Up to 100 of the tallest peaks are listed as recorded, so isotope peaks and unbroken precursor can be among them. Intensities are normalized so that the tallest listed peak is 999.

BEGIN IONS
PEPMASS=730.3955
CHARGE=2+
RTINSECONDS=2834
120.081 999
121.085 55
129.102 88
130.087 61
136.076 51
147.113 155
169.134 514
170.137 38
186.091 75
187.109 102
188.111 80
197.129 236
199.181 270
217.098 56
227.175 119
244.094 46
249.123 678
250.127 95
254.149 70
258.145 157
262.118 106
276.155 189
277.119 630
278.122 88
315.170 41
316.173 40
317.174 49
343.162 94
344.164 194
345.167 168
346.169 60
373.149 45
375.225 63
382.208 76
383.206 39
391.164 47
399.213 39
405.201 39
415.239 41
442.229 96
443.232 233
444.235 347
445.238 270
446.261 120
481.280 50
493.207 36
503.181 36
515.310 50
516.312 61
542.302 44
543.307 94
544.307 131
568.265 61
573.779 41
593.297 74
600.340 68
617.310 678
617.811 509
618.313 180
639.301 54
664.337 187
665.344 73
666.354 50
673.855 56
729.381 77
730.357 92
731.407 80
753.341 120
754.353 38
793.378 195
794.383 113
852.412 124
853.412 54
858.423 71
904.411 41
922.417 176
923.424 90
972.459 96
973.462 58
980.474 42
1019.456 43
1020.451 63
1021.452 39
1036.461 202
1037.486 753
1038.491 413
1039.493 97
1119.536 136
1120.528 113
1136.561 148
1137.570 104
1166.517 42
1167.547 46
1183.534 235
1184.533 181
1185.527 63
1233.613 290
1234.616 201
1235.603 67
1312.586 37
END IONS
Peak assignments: 1037.486 y9 | 617.310 y11^2+ | 617.811 y11^2+ M+1 | 1038.491 y9 M+1 | 1233.613 y11 | 199.181 a2 | 1234.616 y11 M+1 | 276.155 y2 | 618.313 y11^2+ M+2 | 258.145 y2-H2O | 147.113 y1 | 1136.561 y10 | 1119.536 y10-NH3 | 852.412 y7 | 753.341 y6 | 227.175 b2 | 1137.570 y10 M+1 | 1039.493 y9 M+2 | 129.102 y1-H2O | 382.208 int. PVGQ | 254.149 int. PVG | 1020.451 y9-NH3 | 568.265 y4 | 130.087 y1-NH3 | 673.855 y12^2+ | 853.412 y7 M+1 | 639.301 y5 | 136.076 imm. Y | 481.280 int. PVGQV | 980.474 y8 | 1021.452 y9-NH3 M+1 | 405.201 y3
Likeliest peptide: ILPVGQVNAYEEK (99%)
Modified residues: none | Residues whose order the peaks leave open: none
Likely co-fragmented peptide: FEFNEEAM(ox)AVEK, charge 2, m/z 730.32; its peaks: 277.119 b2 | 375.225 y3 | 446.261 y4 | 593.297 y5 | 664.337 y6 | 793.378 y7 | 922.417 y8 | 1036.461 y9 | 1183.534 y10

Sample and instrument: The study's record names Lathyrus oleraceus and Aspergillus oryzae RIB40. Aqueous extracts of colonized peas; SDC lysis, TCEP/CAA reduction-alkylation, Lys-C/trypsin digestion, C18 cleanup; nanoLC C18 85 min gradient, Orbitrap Exploris 480 DDA HCD, technical triplicates. Recorded for this sample: material: aqueous extract of colonized pea; time: 7 days; medium: whole yellow pea (solid-state fermentation). Peptides were generated by digestion with trypsin. Data were collected on Orbitrap Exploris 480.